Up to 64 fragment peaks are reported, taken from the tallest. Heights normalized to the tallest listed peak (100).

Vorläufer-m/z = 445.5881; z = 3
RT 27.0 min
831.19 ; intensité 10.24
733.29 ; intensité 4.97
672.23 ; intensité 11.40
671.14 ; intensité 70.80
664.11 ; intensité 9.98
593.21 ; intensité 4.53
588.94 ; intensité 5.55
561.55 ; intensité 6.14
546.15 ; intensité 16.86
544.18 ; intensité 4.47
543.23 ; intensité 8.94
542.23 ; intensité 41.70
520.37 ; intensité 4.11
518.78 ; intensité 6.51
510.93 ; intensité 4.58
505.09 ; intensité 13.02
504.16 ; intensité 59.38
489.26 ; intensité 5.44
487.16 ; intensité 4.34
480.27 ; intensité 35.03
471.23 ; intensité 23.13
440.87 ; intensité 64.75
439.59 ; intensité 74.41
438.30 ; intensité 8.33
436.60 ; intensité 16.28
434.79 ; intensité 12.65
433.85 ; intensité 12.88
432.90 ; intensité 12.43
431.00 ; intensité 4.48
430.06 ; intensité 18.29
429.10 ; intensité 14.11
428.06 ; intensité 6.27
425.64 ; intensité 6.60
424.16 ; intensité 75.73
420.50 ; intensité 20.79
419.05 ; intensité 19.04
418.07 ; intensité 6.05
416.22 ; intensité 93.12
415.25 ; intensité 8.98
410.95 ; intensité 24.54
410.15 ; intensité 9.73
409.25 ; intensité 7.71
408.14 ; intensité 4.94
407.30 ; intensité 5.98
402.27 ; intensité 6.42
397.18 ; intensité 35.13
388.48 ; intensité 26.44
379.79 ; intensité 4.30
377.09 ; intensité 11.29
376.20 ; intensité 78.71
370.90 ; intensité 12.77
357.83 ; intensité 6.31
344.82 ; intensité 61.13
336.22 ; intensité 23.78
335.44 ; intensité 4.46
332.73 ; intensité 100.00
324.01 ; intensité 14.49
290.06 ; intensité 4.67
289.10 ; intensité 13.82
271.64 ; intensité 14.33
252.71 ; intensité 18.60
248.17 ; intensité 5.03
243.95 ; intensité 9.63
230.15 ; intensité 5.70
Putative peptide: [TMT6plex]-QLAEC[Carbamidomethyl]QK[TMT6plex] - 0.99
Chemical formula: C51[13C]8H101N13[15N]2O17S | Intensity explained: 55% | Bonds covered: 6 of 6 | Protein: Trafficking protein particle complex subunit 10 (Trappc10, Q3TLI0) | Residues: 524-530 | Observed mass: 1333.742 Da | Residues whose order the peaks leave open: none
What each peak is:
831.19 ; intensité 10.24 = b5
733.29 ; intensité 4.97 = ?
672.23 ; intensité 11.40 = b4 M+1
671.14 ; intensité 70.80 = b4
664.11 ; intensité 9.98 = y3
593.21 ; intensité 4.53 = ?
588.94 ; intensité 5.55 = ?
561.55 ; intensité 6.14 = ?
546.15 ; intensité 16.86 = ?
544.18 ; intensité 4.47 = ?
543.23 ; intensité 8.94 = b3 M+1
542.23 ; intensité 41.70 = b3
520.37 ; intensité 4.11 = ?
518.78 ; intensité 6.51 = ?
510.93 ; intensité 4.58 = ?
505.09 ; intensité 13.02 = y2 M+1
504.16 ; intensité 59.38 = y2
489.26 ; intensité 5.44 = y6^2
487.16 ; intensité 4.34 = y2-17
480.27 ; intensité 35.03 = b6^2
471.23 ; intensité 23.13 = b2
440.87 ; intensité 64.75 = ?
439.59 ; intensité 74.41 = precursor-18^3
438.30 ; intensité 8.33 = ?
436.60 ; intensité 16.28 = ?
434.79 ; intensité 12.65 = ?
433.85 ; intensité 12.88 = ?
432.90 ; intensité 12.43 = y5^2
431.00 ; intensité 4.48 = ?
430.06 ; intensité 18.29 = ?
429.10 ; intensité 14.11 = ?
428.06 ; intensité 6.27 = ?
425.64 ; intensité 6.60 = ?
424.16 ; intensité 75.73 = ?
420.50 ; intensité 20.79 = ?
419.05 ; intensité 19.04 = ?
418.07 ; intensité 6.05 = ?
416.22 ; intensité 93.12 = b5^2
415.25 ; intensité 8.98 = ?
410.95 ; intensité 24.54 = ?
410.15 ; intensité 9.73 = ?
409.25 ; intensité 7.71 = ?
408.14 ; intensité 4.94 = ?
407.30 ; intensité 5.98 = ?
402.27 ; intensité 6.42 = ?
397.18 ; intensité 35.13 = y4^2
388.48 ; intensité 26.44 = ?
379.79 ; intensité 4.30 = ?
377.09 ; intensité 11.29 = y1 M+1
376.20 ; intensité 78.71 = y1
370.90 ; intensité 12.77 = ?
357.83 ; intensité 6.31 = ?
344.82 ; intensité 61.13 = ?
336.22 ; intensité 23.78 = b4^2
335.44 ; intensité 4.46 = ?
332.73 ; intensité 100.00 = y3^2
324.01 ; intensité 14.49 = ?
290.06 ; intensité 4.67 = ?
289.10 ; intensité 13.82 = ?
271.64 ; intensité 14.33 = ?
252.71 ; intensité 18.60 = y2^2
248.17 ; intensité 5.03 = ?
243.95 ; intensité 9.63 = ?
230.15 ; intensité 5.70 = ?

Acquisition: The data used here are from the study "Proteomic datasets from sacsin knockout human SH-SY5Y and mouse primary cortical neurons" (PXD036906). The sample material stems from Mus musculus. Protease: trypsin. Spectra were acquired by CID fragmentation. Fragment masses are of low resolution, good to about 0.5 m/z.